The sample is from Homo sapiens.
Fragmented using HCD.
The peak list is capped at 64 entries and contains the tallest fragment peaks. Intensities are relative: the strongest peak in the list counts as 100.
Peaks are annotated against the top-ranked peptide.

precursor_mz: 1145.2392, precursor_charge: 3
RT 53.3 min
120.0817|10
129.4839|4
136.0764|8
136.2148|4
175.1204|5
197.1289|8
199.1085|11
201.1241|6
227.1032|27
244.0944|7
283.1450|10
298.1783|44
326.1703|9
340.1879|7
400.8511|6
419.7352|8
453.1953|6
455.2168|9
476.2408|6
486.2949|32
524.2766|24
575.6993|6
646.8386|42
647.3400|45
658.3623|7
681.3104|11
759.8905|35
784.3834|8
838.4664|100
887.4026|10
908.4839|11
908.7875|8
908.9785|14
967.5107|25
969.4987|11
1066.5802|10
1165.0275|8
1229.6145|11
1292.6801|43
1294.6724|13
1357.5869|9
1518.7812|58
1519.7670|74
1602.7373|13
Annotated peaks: y4 = 486.2949, y8 = 838.4664, y8 2+ = 419.7352, y9 +E = 967.5107, y10 +V = 1066.5802, y12 +PE = 1292.6801, y12 2+ = 646.8386, y14 +PE = 1518.7812, y14 2+ = 759.8905, y17 2+ +PVT = 908.4839, b2-H2O = 197.1289, b3-H2O = 326.1703, b7-NH3 = 887.4026, internal TP = 199.1085, internal VT = 201.1241, internal EP = 227.1032, internal EN = 244.0944, internal PVT = 298.1783, internal PEL = 340.1879, internal EEPV = 455.2168, internal PVTPE = 524.2766, internal PEPEVE = 681.3104, y12 2+ M+1 = 647.3400, y17 2+ M+1 = 908.9785
First choice: TLENWM(+15.99)LQTLNEEPVTPEPEVEPPSAPELK, toss-up